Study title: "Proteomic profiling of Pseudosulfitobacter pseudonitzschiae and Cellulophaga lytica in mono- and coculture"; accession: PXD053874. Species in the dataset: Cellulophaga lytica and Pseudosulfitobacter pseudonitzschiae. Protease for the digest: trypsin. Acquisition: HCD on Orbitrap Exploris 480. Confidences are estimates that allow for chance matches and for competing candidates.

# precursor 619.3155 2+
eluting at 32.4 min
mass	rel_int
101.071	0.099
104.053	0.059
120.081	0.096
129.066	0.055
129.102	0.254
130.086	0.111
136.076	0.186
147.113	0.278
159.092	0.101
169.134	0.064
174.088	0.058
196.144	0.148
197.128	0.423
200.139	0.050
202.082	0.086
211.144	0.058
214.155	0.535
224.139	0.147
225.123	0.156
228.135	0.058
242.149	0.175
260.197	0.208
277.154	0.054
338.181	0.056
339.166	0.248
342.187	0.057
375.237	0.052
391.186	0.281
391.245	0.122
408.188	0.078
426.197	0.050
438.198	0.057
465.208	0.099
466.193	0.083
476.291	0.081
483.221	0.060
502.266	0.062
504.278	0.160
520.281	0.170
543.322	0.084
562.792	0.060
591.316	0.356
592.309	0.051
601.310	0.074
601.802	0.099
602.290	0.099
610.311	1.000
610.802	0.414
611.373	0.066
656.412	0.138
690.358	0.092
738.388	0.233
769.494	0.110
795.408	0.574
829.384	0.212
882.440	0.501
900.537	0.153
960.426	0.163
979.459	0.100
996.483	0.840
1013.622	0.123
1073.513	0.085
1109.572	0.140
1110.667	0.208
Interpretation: QLNSGFAEMLK
How sure: 99%
Calculated monoisotopic mass: 1236.6173 Da | Error: -0.7 ppm | Bonds covered: 9 of 10 | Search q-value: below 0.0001 | From protein: 3-dehydroquinate synthase (Celly_2976, F0RCR1) | Residues: 172-182 | Organism: Cellulophaga lytica | Order not shown by the fragments: E8-M9
Explained peaks: precursor-H2O 2+ (610.311) | y9 (996.483) | y7 (795.408) | a2 (214.155) | y8 (882.440) | precursor-NH3 2+ (610.802) | y5 (591.316) | y1 (147.113) | y1-H2O (129.102) | b3-NH3 (339.166) | y6 (738.388) | b8-H2O (829.384) | y2 (260.197) | b2 (242.149) | y4 (520.281) | b9-H2O (960.426) | b2-NH3 (225.123) | b2-H2O (224.139) | y10 (1109.572) | y1-NH3 (130.086) | y9-NH3 (979.459) | a1 (101.071) | immonium F (120.081) | int(NS) (202.082) | b10-H2O (1073.513) | y4-H2O (502.266) | b5-NH3 (483.221) | immonium M (104.053) | int(LN) (228.135) | int(NS-CO) (174.088) | b3-H2O (338.181) | int(LN-CO) (200.139) | b4-NH3 (426.197)
Probable co-eluting peptide: KPLMILASLPR, 2+, precursor 619.89. Ions: y5 (543.322) | y6 (656.412) | y7 (769.494) | y8 (900.537) | y9 (1013.622) | y10 (1110.667)